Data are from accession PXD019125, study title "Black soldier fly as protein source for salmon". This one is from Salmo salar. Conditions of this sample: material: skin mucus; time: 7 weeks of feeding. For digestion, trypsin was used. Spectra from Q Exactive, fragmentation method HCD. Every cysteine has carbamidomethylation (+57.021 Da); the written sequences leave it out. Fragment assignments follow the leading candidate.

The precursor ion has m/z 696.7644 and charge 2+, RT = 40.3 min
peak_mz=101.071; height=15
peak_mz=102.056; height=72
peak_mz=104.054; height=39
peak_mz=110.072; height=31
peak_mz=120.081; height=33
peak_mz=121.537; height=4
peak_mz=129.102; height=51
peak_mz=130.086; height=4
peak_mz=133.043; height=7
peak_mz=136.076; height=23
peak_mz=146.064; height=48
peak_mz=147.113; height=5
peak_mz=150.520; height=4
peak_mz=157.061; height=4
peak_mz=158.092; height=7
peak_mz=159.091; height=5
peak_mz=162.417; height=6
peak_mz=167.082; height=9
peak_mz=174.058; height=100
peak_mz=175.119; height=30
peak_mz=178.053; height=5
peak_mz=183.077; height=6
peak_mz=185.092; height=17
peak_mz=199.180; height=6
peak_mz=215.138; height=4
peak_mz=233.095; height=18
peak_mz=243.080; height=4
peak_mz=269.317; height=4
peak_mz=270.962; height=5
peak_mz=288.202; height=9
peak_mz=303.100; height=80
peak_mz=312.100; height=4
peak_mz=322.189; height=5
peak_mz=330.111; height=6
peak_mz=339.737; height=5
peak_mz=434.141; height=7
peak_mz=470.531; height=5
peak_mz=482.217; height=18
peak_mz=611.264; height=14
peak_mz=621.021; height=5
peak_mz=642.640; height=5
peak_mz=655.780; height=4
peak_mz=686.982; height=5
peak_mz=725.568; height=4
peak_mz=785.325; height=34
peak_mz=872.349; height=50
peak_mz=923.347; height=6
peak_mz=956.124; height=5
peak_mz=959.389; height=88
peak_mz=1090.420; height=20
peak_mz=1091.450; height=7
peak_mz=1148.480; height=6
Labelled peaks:
175.119	y1
322.189	y2
482.217	y3
611.264	y4
785.325	y6
872.349	y7
959.389	y8
1090.420	y9
174.058	b1
303.100	b2
434.141	b3
158.092	y1-NH3
146.064	a1
102.056	E immonium
104.054	M immonium
120.081	F immonium
133.043	C(cam) immonium
Candidate peptides:
1. [+42.0106]-MEMSSSSECFR: 99%
Monoisotopic mass: 1391.5156 Da; Precursor error: -1.0 ppm; Cleavages seen: 9 of 10; Protein match: Cellular nucleic acid-binding protein (CNBP, B9ENC0); Location: 1-11; Measured neutral mass: 1391.514 Da; Order not shown by the fragments: none